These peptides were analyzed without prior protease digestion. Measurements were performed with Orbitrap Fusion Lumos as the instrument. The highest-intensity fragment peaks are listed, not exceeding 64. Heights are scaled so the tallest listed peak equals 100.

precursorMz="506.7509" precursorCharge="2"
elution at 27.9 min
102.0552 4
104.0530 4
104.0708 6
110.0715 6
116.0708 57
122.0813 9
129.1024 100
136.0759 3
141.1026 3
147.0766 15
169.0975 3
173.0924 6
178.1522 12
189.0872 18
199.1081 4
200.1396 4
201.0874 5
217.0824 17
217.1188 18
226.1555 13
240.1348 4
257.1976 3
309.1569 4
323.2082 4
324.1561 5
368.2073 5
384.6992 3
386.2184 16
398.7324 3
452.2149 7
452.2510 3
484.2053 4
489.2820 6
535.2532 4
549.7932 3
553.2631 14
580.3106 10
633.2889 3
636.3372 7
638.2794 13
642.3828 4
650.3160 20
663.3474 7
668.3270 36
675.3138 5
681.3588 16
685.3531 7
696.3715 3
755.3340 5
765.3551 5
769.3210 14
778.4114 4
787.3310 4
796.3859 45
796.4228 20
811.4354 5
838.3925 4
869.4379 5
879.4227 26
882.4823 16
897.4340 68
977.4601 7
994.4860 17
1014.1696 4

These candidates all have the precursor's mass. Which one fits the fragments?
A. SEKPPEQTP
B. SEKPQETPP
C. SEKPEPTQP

Option A, SEKPPEQTP. Matched b and y fragment ions: 7 for A, 5 for B and 5 for C.

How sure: 0.95
Fragment ions: y1 = 116.0708; y2 = 217.1188; y7 = 796.4228; b2 = 217.0824; b6 = 668.3270; b7 = 796.3859; b8 = 897.4340; y2-H2O = 199.1081; y5-H2O = 553.2631; y7-H2O = 778.4114; b6-H2O = 650.3160; b8-H2O = 879.4227; a2 = 189.0872; a8 = 869.4379; int. KP = 226.1555; int. KPP = 323.2082; int. PPE = 324.1561; int. PPEQ = 452.2149; int. EKPP = 452.2510; E immonium = 102.0552